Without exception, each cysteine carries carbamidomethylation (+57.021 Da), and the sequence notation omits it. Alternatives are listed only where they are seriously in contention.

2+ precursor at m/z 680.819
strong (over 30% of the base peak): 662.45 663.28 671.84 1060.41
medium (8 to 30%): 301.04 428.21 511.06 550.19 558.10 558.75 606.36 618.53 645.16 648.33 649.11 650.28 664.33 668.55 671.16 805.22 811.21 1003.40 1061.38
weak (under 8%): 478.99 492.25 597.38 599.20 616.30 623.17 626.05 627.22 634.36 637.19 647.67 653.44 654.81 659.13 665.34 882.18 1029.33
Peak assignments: y5+ (550.19), y6+ +V (649.11), y9+ +PQE (1003.40), y10+ +G (1060.41), b2+ +M[Dioxidation]H (301.04), b7+ (811.21), b8+ +A (882.18), b9+ +F (1029.33), precursor-H2O++ (671.84), y10+ isotope (1061.38)
Best candidate: M[Dioxidation]HGPQEVAFANK
Conf.: very likely
Modifications: dioxidation on M1 | Elemental formula: C58H89N17O19S | Monoisotopic mass: 1359.6241 Da | Bonds covered: 6 of 11 | From protein: Malate synthase G (glcB, P37330) | Protein's organism: Escherichia coli | Residues whose order the peaks leave open: M1-H2, P4-E6, A10-K12

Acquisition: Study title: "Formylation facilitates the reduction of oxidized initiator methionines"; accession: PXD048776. The biological source of the sample is Escherichia coli. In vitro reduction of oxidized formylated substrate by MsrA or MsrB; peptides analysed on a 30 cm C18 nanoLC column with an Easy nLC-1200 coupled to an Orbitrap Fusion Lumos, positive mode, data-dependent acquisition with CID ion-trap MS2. Digestion of the proteins employed trypsin. Tandem mass spectra were obtained by CID. MS2 resolution: low (0.5 m/z tolerance).